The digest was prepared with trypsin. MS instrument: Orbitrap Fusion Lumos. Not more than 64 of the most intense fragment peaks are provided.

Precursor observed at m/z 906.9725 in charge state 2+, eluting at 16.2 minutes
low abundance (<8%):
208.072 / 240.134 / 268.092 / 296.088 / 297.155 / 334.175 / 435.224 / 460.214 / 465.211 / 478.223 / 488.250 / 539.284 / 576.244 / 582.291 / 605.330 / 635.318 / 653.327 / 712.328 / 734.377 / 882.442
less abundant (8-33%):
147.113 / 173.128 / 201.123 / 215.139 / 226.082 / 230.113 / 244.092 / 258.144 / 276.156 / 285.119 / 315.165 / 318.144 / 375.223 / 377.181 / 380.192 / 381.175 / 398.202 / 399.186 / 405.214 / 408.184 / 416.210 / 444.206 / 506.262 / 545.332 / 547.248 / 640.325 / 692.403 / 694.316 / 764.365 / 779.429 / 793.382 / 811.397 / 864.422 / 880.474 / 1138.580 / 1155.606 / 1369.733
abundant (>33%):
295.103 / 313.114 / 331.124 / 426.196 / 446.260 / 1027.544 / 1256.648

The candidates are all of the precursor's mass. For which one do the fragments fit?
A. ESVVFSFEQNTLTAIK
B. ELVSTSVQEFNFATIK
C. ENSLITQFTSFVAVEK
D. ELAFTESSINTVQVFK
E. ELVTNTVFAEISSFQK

Option C. Matched b and y ions: 1 for A, 1 for B, 15 for C, 1 for D and 3 for E.

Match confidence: almost certain
Explained peaks: y_1 147.11, y_2 276.16, y_3 375.22, y_4 446.26, y_5 545.33, y_6 692.40, y_7 779.43, y_8 880.47, y_9 1027.54, y_10 1155.61, y_11 1256.65, y_12 1369.73, b_2 244.09, b_3 331.12, b_4 444.21, y_2-18 258.14, y_10-17 1138.58, b_2-18 226.08, b_3-18 313.11, b_4-18 426.20, b_5-18 539.28, b_6-18 640.33, a_4 416.21, int. SL-28 173.13, int. SL 201.12, int. IT 215.14, int. TQ 230.11, int. NSL-18 297.16, int. NSL 315.17, int. SFV 334.18, int. TQF 377.18, int. SFVA 405.21, int. TSFV 435.22